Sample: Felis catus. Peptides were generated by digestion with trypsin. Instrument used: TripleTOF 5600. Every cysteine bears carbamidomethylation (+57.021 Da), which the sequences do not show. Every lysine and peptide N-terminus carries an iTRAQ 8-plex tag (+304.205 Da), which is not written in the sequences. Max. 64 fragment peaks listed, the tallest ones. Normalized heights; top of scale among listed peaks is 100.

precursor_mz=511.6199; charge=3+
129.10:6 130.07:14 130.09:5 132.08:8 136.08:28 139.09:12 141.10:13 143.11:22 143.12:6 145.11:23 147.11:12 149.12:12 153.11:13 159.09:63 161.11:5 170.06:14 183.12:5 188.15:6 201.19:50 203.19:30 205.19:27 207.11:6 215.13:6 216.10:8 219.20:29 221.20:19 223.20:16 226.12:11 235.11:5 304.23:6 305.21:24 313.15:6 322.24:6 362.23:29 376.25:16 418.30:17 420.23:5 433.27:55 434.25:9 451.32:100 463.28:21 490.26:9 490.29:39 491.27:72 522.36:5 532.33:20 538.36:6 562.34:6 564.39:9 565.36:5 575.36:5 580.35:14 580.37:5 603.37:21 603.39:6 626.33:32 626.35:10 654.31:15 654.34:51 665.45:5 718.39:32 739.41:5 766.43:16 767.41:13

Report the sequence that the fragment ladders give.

The precursor at m/z 511.6199, charge 3+, has a neutral mass of 1531.838 Da.

Beginning at water plus a proton (19.018), read the y ions from the C-terminus:
y1 451.32: +432.30 = K(+304.21)
y2 580.35: +129.03 = E
y3 766.43: +186.08 = W
What is left from the last y ion to MH+: 766.42 = an unread stretch

Take a proton (1.007) as the start and read the b series from the N-terminus:
b1 362.23: +361.22 = G with the terminal +304.21
b2 491.27: +129.04 = E
b3 654.34: +163.07 = Y
b4 767.41: +113.07 = L/I
Step from the last b ion to MH+ less water: 747.42 = an unread stretch

Match = GEYIWEK, mass (calc.) = 1531.850 Da. Note that the steps do not separate L from I.

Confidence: high, 98%
Peak labels:
451.32: y1
491.27: b2
159.09: immonium W
654.34: b3
626.33: a3
362.23: b1
136.08: immonium Y
305.21: tag ion
463.28: a2
766.43: y3
580.35: y2
767.41: b4
562.34: y2-18